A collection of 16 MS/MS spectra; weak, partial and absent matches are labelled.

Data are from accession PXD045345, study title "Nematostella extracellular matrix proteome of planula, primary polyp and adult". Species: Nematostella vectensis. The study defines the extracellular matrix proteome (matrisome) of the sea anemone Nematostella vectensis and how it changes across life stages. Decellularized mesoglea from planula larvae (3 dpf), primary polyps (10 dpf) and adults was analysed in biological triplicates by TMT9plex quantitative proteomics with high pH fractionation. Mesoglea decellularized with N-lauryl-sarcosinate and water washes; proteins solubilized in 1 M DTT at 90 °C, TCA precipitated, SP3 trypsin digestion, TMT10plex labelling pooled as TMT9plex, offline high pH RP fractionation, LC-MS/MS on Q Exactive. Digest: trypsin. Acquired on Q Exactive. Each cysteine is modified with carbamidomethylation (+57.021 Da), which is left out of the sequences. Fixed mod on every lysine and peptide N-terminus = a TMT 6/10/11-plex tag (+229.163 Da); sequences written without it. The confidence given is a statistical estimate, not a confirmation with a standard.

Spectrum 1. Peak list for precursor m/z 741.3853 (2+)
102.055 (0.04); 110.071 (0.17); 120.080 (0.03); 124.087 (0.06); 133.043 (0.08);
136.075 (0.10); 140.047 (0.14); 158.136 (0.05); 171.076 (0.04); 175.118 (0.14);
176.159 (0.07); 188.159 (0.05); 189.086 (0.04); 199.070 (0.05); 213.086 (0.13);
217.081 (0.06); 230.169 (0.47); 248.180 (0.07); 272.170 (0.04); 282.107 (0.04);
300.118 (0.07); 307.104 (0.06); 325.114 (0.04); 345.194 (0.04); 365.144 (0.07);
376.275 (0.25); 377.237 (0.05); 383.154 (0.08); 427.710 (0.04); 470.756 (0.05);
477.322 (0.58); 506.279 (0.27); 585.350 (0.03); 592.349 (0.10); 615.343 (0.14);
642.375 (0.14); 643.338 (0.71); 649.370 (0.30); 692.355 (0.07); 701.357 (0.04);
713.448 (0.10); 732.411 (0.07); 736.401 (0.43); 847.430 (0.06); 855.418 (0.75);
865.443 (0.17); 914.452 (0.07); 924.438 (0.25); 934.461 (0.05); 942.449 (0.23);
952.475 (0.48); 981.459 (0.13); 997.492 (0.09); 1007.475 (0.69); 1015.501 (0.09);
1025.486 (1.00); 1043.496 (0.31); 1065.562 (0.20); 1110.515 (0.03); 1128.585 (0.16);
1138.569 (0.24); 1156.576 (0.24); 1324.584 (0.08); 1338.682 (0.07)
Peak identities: no assignments
Shortlist: unidentified

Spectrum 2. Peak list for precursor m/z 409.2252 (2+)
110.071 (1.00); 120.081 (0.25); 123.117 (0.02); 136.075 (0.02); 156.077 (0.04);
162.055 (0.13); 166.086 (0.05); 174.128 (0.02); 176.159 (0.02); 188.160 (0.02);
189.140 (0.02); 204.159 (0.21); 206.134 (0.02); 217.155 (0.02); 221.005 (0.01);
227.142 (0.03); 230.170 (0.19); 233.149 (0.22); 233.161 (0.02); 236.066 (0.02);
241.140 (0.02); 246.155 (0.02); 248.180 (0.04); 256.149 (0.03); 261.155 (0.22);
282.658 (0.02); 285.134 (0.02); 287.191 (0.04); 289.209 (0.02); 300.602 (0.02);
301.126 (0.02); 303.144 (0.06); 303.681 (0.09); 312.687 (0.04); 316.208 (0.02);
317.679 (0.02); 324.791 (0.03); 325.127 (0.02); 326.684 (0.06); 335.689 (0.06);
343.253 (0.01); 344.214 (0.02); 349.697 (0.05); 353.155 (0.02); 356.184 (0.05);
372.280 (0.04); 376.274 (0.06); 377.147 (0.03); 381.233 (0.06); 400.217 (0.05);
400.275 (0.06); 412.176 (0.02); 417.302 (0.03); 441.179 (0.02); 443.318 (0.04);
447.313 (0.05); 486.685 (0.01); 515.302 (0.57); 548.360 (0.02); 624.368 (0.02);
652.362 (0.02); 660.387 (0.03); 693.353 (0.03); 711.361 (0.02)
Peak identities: no assignments
Shortlist: unknown

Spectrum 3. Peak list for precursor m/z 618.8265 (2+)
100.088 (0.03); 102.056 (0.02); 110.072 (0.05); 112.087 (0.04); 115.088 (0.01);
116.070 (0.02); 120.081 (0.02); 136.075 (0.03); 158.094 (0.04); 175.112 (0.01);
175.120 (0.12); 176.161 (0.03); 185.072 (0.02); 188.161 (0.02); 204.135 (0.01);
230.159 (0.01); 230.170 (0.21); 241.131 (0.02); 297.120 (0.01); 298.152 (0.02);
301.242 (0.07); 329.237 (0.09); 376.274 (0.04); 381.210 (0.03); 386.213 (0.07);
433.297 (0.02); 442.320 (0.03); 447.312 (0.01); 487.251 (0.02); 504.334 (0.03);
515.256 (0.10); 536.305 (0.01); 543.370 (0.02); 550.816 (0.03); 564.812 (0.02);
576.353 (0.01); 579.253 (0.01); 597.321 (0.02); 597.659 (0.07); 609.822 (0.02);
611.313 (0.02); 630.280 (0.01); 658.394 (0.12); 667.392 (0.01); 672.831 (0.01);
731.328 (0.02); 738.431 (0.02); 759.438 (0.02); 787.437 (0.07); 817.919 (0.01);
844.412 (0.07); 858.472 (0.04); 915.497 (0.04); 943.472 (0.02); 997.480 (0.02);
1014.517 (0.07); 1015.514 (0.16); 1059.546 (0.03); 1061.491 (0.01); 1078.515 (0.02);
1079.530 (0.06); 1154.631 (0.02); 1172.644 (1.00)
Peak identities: no assignments
Shortlist: unknown

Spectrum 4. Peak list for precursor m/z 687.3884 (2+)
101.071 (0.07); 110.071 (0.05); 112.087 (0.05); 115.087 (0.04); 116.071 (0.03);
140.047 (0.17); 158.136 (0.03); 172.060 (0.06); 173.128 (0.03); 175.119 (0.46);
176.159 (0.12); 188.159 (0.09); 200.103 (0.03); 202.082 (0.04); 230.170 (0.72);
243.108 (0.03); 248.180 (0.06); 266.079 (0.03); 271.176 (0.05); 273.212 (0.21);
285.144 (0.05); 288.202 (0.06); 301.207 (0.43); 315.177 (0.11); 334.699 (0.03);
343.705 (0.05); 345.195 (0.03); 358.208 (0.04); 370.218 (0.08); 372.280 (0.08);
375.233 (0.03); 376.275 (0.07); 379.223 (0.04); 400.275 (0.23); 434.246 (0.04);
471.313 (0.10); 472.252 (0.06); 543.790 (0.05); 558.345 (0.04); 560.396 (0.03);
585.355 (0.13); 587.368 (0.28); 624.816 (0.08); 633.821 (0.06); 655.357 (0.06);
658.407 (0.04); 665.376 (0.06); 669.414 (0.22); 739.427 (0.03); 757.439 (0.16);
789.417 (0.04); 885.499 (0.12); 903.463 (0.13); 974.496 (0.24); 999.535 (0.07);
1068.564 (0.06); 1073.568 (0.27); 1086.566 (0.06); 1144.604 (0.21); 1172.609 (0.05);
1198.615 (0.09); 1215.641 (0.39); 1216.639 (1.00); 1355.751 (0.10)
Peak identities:
* 101.071 = immonium Q
* 112.087 = immonium R-17
* 175.119 = y1
* 230.170 = tag ion
* 271.176 = y2-17
* 273.212 = a1
* 288.202 = y2
* 301.207 = b1
* 358.208 = y3-17
* 372.280 = a2
* 375.233 = y3
* 400.275 = b2
* 471.313 = b3
* 472.252 = y4-17
* 585.355 = b4
* 739.427 = b6-18
* 757.439 = b6
* 789.417 = y7
* 885.499 = b7
* 903.463 = y8
* 974.496 = y9
* 999.535 = b8
* 1068.564 = b9-18
* 1073.568 = y10
* 1086.566 = b9
Shortlist: {"AVANTAQNSLR": "99%"}
Chemical formula: C54[13C]4H101N18[15N]O19
Theoretical neutral mass: 1372.7626 Da
Source protein: Cadherin domain-containing protein (NEMVEDRAFT_v1g207195, A7S5P0)
Protein's organism: Nematostella vectensis
Order not fixed by the main ion series: T5-A6

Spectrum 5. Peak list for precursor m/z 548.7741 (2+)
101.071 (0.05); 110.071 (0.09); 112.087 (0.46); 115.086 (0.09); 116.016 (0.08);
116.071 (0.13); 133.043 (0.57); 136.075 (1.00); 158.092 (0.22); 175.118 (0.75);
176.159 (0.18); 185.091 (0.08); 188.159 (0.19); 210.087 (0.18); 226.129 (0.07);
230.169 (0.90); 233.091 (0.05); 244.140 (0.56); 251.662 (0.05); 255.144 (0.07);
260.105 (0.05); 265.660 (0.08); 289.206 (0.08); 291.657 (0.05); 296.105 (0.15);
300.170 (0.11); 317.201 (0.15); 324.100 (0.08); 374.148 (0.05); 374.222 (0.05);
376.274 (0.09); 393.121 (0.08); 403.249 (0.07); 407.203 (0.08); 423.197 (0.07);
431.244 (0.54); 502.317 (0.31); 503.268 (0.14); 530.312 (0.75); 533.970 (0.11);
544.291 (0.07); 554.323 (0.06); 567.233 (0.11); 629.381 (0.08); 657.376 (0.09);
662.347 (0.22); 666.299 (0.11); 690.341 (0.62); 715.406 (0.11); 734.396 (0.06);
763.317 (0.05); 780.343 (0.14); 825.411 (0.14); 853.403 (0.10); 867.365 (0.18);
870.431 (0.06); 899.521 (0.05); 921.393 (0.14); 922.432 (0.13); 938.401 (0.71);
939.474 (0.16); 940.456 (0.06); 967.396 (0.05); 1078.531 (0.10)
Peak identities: no assignments
Shortlist: unknown

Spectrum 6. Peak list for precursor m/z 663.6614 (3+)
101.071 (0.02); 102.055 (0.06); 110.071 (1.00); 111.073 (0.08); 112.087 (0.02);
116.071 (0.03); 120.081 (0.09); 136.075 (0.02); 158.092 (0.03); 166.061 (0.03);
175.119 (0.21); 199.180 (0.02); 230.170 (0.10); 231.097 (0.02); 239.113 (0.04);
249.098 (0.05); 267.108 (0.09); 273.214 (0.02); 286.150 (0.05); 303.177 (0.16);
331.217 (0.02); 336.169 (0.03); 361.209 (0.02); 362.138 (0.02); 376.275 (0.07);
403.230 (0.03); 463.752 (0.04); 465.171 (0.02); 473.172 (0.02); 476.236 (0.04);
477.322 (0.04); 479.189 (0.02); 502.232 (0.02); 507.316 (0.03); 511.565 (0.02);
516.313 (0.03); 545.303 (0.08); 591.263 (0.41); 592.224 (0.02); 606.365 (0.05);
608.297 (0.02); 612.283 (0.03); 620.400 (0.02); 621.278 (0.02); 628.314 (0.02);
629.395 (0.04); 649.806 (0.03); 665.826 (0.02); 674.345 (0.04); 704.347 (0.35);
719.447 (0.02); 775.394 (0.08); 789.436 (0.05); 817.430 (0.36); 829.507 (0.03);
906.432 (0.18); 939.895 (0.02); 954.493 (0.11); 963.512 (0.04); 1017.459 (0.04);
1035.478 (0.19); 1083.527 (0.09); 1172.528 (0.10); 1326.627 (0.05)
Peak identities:
* 101.071 = immonium Q
* 102.055 = immonium E
* 110.071 = immonium H
* 111.073 = immonium H 13C
* 112.087 = immonium R-17
* 158.092 = y1-17
* 175.119 = y1
* 230.170 = tag ion
* 231.097 = int(TE)
* 239.113 = int(HE-28)
* 249.098 = int(HE-18)
* 267.108 = int(HE)
* 286.150 = y2-17
* 303.177 = y2
* 361.209 = b1
* 362.138 = int(EMT)
* 476.236 = b2
* 545.303 = y4
* 591.263 = b3
* 674.345 = y5
* 704.347 = b4
* 775.394 = y6
* 789.436 = a5
* 817.430 = b5
* 906.432 = y7
* 954.493 = b6
* 1017.459 = y8-18
* 1035.478 = y8
* 1083.527 = b7
* 1172.528 = y9
Shortlist: {"MDDLLHEMTEIEQR": "99%"}
Chemical formula: C80[13C]4H138N21[15N]O29S2
Theoretical neutral mass: 1987.9546 Da
Source protein: Peroxisomal targeting signal 1 receptor (NEMVEDRAFT_v1g179130, A7RKW5)
Protein's organism: Nematostella vectensis
Order not fixed by the main ion series: I11-E12

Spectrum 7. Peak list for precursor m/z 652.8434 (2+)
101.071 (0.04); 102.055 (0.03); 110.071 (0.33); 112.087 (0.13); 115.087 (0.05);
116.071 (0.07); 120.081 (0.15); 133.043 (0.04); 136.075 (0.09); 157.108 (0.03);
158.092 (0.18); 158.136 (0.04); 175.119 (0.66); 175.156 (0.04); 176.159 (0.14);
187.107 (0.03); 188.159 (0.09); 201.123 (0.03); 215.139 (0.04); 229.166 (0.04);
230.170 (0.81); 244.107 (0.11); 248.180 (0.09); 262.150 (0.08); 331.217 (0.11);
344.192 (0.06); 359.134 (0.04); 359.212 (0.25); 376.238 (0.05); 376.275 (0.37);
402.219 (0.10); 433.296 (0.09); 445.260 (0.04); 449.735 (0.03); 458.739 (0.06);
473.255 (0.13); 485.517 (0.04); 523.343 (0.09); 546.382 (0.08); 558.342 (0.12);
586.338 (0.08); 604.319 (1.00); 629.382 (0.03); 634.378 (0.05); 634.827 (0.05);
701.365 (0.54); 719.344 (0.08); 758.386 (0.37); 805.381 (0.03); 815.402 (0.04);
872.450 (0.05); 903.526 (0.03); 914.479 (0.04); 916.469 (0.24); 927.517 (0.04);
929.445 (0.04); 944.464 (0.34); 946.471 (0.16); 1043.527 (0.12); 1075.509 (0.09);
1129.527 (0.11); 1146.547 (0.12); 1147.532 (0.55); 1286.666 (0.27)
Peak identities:
* 102.055 = immonium E
* 112.087 = immonium R-17
* 157.108 = y1-18
* 158.092 = y1-17
* 175.119 = y1
* 187.107 = int(VS)
* 230.170 = tag ion
* 244.107 = int(GW)
* 262.150 = y2
* 331.217 = a1
* 344.192 = y3-17
* 359.134 = int(DGW)
* 359.212 = b1
* 445.260 = a2
* 473.255 = b2
* 558.342 = a3
* 586.338 = b3
* 604.319 = y5
* 701.365 = b4
* 719.344 = y6
* 758.386 = b5
* 815.402 = y7-17
* 916.469 = a6
* 929.445 = y8-17
* 944.464 = b6
* 946.471 = y8
* 1043.527 = b7
Shortlist: {"ENLDGWVSR": "98%"}
Chemical formula: C54[13C]4H90N15[15N]O18
Theoretical neutral mass: 1303.6724 Da
Source protein: E3 ubiquitin-protein ligase APD1-4 middle domain-containing protein (NEMVEDRAFT_v1g245815, A7SK72)
Protein's organism: Nematostella vectensis
Order not fixed by the main ion series: none

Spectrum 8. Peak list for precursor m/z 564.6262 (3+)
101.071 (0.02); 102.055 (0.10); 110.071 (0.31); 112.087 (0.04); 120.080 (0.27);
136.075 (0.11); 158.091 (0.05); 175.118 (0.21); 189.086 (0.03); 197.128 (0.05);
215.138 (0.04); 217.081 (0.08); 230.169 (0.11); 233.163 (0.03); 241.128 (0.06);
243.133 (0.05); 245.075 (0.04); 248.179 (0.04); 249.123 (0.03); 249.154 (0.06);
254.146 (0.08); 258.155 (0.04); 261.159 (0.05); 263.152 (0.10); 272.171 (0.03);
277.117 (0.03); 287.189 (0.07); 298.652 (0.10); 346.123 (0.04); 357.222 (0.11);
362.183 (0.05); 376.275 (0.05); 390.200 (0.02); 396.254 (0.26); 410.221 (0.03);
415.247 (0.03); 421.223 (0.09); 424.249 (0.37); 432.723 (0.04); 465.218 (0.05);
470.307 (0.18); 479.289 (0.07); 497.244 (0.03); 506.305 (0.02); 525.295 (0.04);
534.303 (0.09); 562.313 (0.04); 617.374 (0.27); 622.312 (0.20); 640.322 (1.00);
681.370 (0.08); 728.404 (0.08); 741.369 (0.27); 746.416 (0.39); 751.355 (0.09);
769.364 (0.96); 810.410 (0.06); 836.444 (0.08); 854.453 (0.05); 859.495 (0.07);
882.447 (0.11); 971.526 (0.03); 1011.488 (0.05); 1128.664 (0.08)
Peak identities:
* 102.055 = immonium E
* 110.071 = immonium H
* 112.087 = immonium R-17
* 120.080 = immonium F
* 158.091 = y1-17
* 175.118 = y1
* 189.086 = int(TD-28)
* 215.138 = int(EI-28)
* 217.081 = int(TD)
* 230.169 = tag ion
* 233.163 = int(FL-28)
* 243.133 = int(EI)
* 245.075 = int(DE)
* 249.123 = int(EF-28)
* 254.146 = b3-18^2
* 258.155 = y2-64
* 261.159 = int(FL)
* 263.152 = b3^2
* 277.117 = int(EF)
* 287.189 = b1
* 346.123 = int(TDE)
* 357.222 = y3-64
* 390.200 = int(IEF)
* 396.254 = a2
* 421.223 = y3
* 424.249 = b2
* 432.723 = b6-18^2
* 470.307 = y4-64
* 497.244 = b7-18^2
* 525.295 = b3
* 534.303 = y4
* 617.374 = y5-64
* 622.312 = b4-18
* 640.322 = b4
* 681.370 = y5
* 741.369 = a5
* 746.416 = y6-64
* 751.355 = b5-18
* 769.364 = b5
* 810.410 = y6
* 854.453 = a6
* 859.495 = y7-64
* 882.447 = b6
* 1011.488 = b7
Shortlist: {"GHTDEIEFLVM[+15.9949]R": "99%"}
Chemical formula: C71[13C]4H119N18[15N]O23S
Theoretical neutral mass: 1690.8551 Da
Source protein: F-box domain-containing protein (NEMVEDRAFT_v1g217217, A7STE1)
Protein's organism: Nematostella vectensis
Order not fixed by the main ion series: V10-M11

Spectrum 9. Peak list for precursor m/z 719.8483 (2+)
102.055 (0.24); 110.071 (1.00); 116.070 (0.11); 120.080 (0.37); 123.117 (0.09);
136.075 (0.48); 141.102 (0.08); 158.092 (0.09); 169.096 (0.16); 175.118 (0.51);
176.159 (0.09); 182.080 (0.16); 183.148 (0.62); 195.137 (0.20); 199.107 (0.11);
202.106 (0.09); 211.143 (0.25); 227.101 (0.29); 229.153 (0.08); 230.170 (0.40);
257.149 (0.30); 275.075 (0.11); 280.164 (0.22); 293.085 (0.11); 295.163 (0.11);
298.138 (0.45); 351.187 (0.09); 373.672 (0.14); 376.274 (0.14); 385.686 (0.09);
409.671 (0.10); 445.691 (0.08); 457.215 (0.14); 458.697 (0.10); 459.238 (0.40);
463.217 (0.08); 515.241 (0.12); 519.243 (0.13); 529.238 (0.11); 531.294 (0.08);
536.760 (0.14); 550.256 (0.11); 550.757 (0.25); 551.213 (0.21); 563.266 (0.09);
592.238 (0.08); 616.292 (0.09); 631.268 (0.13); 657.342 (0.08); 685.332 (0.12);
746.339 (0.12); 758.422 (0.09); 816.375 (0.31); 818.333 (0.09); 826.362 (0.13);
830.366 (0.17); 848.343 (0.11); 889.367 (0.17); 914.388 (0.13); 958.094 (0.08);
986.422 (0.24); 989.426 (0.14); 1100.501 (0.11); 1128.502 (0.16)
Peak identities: no assignments
Shortlist: unknown

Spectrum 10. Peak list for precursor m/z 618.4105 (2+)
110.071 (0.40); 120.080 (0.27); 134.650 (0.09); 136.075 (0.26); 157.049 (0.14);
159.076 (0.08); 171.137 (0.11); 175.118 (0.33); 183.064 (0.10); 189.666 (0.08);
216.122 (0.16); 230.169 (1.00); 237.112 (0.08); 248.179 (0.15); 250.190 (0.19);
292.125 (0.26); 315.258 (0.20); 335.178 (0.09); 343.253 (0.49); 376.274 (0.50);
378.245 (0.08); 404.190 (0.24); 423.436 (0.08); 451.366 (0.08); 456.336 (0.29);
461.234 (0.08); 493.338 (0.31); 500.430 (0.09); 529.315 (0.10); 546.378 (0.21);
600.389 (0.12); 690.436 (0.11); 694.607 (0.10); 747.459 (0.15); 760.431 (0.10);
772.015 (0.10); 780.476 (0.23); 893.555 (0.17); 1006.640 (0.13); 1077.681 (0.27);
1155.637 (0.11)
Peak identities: no assignments
Shortlist: no reliable match

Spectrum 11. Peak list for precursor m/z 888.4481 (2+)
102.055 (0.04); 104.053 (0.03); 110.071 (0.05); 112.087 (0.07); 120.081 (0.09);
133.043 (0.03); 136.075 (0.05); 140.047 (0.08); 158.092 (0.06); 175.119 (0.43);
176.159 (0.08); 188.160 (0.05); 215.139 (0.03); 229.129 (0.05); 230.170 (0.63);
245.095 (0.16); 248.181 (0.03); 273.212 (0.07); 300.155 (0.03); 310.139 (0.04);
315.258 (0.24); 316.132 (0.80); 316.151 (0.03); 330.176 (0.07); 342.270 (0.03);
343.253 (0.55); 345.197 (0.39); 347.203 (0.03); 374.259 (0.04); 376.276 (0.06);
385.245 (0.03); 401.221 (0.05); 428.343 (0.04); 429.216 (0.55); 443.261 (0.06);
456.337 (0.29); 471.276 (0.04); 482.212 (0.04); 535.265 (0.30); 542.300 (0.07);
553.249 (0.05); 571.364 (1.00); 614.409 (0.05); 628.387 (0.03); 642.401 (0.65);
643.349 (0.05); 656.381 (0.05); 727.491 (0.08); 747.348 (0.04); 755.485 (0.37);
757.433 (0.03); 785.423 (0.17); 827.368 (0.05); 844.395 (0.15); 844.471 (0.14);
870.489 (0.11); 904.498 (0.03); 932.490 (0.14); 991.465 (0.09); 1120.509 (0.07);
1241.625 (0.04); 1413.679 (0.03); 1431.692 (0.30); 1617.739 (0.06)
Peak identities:
* 102.055 = immonium E
* 112.087 = immonium R-17
* 120.081 = immonium F
* 133.043 = immonium C(cam)
* 158.092 = y1-17
* 175.119 = y1
* 230.170 = tag ion
* 310.139 = int(PPD)
* 345.197 = b1
* 535.265 = y4
* 628.387 = a4
* 656.381 = b4
* 747.348 = y6
* 757.433 = a5
* 785.423 = b5
* 827.368 = y7-17
* 844.395 = y7
* 904.498 = a6
* 932.490 = b6
* 991.465 = y8
* 1120.509 = y9
* 1241.625 = b9
* 1413.679 = y12-18
* 1431.692 = y12
Shortlist: {"DPTIEFPPDLCSR": "95%"}
Chemical formula: C75[13C]4H123N18[15N]O25S
Theoretical neutral mass: 1774.8763 Da
Order not fixed by the main ion series: P2-I4, P8-D9, L10-S12

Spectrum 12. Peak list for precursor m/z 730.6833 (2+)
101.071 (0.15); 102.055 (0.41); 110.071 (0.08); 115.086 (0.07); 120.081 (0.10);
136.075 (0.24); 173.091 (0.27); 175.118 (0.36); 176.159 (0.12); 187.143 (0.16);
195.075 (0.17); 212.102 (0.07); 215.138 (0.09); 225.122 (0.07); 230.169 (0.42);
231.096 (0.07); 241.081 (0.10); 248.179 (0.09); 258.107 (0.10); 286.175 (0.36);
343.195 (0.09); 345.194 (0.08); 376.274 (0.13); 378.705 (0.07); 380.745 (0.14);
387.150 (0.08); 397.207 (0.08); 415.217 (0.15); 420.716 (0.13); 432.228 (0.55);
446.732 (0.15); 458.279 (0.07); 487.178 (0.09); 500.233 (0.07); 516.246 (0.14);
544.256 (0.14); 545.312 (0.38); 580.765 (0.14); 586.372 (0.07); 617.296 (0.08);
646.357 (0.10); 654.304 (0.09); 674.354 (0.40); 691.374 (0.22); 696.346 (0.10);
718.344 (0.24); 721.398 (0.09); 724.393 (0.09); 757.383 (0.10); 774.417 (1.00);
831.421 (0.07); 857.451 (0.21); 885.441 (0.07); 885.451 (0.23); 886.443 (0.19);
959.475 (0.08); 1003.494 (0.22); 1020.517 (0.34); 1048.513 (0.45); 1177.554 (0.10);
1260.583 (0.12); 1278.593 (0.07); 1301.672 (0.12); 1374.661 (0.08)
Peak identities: no assignments
Shortlist: none found

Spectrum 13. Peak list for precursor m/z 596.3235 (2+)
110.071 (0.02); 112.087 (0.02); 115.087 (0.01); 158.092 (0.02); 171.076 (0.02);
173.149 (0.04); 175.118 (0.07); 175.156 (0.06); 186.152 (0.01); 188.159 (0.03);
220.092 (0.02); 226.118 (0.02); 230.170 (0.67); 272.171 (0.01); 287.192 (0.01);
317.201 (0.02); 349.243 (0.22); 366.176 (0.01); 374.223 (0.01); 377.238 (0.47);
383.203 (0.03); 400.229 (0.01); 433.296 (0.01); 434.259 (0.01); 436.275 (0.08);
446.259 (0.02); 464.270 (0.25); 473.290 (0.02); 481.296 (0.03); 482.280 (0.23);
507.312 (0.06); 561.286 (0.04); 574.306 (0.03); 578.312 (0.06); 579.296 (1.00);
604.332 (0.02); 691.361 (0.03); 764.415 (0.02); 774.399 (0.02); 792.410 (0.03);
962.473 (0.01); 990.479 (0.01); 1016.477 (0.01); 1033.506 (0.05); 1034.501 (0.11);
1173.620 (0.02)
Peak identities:
* 112.087 = immonium R-17
* 158.092 = y1-17
* 175.118 = y1
* 230.170 = tag ion
* 287.192 = b1
* 374.223 = b2
* 383.203 = y3-17
* 400.229 = y3
* 473.290 = b3
* 604.332 = b4
* 691.361 = b5
* 764.415 = a6
* 774.399 = b6-18
* 792.410 = b6
Shortlist: {"GSVMSTPQR": "90%"}
Chemical formula: C46[13C]4H87N14[15N]O16S
Theoretical neutral mass: 1190.6280 Da
Source protein: Exocyst complex component 2 (NEMVEDRAFT_v1g247537, A7SUT6)
Protein's organism: Nematostella vectensis
Order not fixed by the main ion series: P7-Q8

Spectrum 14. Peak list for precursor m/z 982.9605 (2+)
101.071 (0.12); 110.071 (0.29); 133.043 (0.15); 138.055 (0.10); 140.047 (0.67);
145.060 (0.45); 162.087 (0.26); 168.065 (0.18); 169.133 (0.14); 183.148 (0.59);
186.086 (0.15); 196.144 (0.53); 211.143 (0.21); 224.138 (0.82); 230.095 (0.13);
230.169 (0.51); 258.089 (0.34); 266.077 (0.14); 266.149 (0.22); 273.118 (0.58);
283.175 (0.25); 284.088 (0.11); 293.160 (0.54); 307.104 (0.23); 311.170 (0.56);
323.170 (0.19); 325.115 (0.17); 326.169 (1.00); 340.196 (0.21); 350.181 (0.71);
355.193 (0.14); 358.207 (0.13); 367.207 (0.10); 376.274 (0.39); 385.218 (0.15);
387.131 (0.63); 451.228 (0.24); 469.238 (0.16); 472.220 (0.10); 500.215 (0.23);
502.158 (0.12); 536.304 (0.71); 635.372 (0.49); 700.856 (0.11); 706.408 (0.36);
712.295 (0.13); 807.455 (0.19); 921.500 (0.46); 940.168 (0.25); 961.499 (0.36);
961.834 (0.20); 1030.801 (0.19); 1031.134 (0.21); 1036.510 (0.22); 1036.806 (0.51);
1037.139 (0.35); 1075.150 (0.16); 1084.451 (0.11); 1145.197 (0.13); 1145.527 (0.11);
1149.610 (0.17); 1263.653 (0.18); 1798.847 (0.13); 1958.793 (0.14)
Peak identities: no assignments
Shortlist: unknown

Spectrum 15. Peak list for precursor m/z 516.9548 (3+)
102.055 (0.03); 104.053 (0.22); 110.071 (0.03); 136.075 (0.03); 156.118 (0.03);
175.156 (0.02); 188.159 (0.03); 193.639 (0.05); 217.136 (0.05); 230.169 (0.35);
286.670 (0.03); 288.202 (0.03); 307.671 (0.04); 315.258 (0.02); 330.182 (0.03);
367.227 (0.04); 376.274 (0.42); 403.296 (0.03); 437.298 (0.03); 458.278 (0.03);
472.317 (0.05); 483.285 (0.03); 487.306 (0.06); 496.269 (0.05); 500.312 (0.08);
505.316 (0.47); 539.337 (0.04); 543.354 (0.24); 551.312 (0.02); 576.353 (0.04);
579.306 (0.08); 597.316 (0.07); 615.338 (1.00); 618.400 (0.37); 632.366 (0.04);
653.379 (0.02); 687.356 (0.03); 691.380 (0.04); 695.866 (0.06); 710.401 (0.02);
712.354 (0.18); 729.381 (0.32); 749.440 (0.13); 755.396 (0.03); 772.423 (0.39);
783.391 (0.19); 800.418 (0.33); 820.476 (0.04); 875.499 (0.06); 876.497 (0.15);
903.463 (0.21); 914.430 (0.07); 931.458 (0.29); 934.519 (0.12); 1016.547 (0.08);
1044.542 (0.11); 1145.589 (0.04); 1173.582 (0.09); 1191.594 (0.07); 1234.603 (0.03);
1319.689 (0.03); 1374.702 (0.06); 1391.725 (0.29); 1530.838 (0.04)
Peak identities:
* 102.055 = immonium E
* 110.071 = immonium H
* 136.075 = immonium Y
* 230.169 = tag ion
* 367.227 = b1
* 376.274 = y1
* 496.269 = b2
* 539.337 = y2
* 579.306 = b3-18
* 597.316 = b3
* 653.379 = y3
* 710.401 = b4
* 934.519 = y6-18
Shortlist: {"HETLADNYK": "85%", "other": "15%"}
Chemical formula: C63[13C]8H111N15[15N]2O21
Theoretical neutral mass: 1547.8350 Da
Source protein: Nematocyst expressed protein 3 (v1g238654, A7RJ12)
Protein's organism: Nematostella vectensis
Order not fixed by the main ion series: A5-D6

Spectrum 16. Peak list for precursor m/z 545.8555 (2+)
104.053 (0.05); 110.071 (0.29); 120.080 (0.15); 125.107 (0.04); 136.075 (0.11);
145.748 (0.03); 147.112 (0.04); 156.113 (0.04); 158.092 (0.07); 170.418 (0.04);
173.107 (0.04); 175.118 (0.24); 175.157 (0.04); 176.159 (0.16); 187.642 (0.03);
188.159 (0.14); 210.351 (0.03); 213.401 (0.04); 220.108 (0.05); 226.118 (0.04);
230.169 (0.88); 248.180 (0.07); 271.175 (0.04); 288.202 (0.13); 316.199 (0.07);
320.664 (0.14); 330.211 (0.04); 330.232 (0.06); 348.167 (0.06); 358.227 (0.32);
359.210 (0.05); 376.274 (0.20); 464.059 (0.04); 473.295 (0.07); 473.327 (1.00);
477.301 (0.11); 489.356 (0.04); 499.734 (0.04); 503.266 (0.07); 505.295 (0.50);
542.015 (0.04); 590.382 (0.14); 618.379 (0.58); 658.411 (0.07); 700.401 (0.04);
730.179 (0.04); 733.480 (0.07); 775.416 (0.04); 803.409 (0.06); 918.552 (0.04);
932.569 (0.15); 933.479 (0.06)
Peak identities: no assignments
Shortlist: not identified